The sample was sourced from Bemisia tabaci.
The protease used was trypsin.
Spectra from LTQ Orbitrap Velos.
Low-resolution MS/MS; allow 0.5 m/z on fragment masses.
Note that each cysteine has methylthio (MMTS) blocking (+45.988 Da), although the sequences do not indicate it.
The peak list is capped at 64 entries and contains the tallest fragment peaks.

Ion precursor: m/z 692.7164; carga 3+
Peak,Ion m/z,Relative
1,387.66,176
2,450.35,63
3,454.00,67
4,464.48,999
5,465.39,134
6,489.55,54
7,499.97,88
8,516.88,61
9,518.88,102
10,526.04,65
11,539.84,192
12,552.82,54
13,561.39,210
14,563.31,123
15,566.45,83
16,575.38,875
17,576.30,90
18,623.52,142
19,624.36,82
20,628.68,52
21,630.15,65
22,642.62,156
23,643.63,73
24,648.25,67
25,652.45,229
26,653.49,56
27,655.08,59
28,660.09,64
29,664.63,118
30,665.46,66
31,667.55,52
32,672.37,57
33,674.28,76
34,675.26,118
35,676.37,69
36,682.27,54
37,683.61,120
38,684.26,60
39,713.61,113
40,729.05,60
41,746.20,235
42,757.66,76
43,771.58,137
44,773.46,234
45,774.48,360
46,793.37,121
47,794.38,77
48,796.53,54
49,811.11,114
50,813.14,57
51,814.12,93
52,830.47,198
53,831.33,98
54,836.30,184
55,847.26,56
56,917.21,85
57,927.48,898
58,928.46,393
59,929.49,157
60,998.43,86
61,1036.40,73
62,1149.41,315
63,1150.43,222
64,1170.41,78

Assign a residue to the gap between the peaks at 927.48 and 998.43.
gap=70.95; residue=alanine (A); residue mass=71.04

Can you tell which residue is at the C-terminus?
Arginine, i.e. R.

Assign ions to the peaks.
y8^2 (464.48) | y8 (927.48) | b11^2 (575.38) | y8 M+1 (928.46) | y6 (773.46) | b13^2 (652.45) | y7 (830.47) | b10^2 (539.84) | y12^2 (642.62) | y4 (563.31) | b7 (793.37) | y7 M+1 (831.33) | b16^2 (814.12) | y9^2 (499.97) | y9 (998.43) | y17^2 (917.21) | b11-H2O^2 (566.45) | b7 M+1 (794.38) | y3 (450.35)

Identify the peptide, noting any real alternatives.
DKHEIAVIGDAPGPILQFR (90%)

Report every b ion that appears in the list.
b7, b10, b11, b13 and b16.